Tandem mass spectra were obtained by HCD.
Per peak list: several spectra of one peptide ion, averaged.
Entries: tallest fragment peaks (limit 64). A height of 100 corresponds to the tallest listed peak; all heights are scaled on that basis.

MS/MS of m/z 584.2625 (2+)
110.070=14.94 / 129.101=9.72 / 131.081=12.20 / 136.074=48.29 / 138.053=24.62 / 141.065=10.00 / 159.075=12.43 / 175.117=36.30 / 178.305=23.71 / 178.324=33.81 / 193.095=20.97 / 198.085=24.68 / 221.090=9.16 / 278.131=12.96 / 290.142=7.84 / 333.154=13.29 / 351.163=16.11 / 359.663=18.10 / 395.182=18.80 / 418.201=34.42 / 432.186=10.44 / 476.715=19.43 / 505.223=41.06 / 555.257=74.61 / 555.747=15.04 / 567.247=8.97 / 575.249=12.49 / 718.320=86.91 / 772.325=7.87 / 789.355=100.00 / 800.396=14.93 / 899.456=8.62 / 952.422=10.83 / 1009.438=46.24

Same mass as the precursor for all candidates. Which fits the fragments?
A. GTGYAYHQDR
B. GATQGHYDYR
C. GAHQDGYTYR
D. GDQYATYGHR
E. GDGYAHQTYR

Answer: A
The matched b and y ions number 14 for A, 2 for B, 2 for C, 2 for D and 2 for E.

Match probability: 99%
Annotation:
110.070 → Imm-H
131.081 → a2
136.074 → Imm-Y
141.065 → b2-H2O
159.075 → b2
175.117 → y1
193.095 → int. GY-CO
198.085 → b3-H2O
221.090 → int. GY
290.142 → y2
359.663 → y5^2
395.182 → y6^2
418.201 → y3
432.186 → b5-H2O
476.715 → y7^2
505.223 → y8^2
555.257 → y4
555.747 → y9^2
575.249 → prec-H2O^2
718.320 → y5
772.325 → y6-NH3
789.355 → y6
952.422 → y7
1009.438 → y8